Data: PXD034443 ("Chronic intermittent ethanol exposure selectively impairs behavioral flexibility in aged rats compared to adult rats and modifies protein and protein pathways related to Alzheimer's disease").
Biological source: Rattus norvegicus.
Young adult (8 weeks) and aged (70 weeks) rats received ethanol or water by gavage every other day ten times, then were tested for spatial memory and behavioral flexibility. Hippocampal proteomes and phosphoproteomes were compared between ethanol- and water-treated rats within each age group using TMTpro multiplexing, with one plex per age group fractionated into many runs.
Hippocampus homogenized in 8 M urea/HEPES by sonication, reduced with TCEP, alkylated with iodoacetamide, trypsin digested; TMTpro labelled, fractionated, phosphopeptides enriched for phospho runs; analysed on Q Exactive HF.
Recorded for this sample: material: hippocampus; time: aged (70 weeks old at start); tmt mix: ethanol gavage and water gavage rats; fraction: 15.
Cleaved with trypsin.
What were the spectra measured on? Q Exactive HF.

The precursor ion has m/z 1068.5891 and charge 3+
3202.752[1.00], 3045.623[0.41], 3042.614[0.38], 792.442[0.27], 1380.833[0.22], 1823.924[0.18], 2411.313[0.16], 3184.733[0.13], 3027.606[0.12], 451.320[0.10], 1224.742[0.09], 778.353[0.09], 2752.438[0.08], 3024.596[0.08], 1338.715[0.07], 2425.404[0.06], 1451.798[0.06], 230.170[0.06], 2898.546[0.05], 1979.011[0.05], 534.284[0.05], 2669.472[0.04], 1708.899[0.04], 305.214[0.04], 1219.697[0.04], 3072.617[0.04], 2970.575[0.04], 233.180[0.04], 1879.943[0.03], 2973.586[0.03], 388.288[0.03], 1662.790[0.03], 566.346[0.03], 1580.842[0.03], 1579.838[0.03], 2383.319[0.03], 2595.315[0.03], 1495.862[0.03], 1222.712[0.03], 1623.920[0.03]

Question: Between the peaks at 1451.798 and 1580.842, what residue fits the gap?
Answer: The observed gap, 129.044, agrees with the residue mass of glutamate (E), 129.043.

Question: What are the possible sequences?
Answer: [+304.2071]-NDEDQK[+304.2071]IEQDGVK[+304.2071]PEDK[+304.2071] (confident, 99%)

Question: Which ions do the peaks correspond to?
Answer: 792.44 (y4); 1380.83 (y7); 1823.92 (b10); 451.32 (y1); 1224.74 (y5); 778.35 (b4); 1338.72 (b6); 1451.80 (b7); 534.28 (b2); 1708.90 (b9); 305.21 (tag ion); 566.35 (y2); 1580.84 (b8); 1495.86 (y8); 1623.92 (y9)

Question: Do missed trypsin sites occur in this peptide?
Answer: 1, namely after K6.

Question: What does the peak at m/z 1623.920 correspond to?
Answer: It is y9 at m/z 1623.920: the last 9 residues (QDGVKPEDK), charge 1+.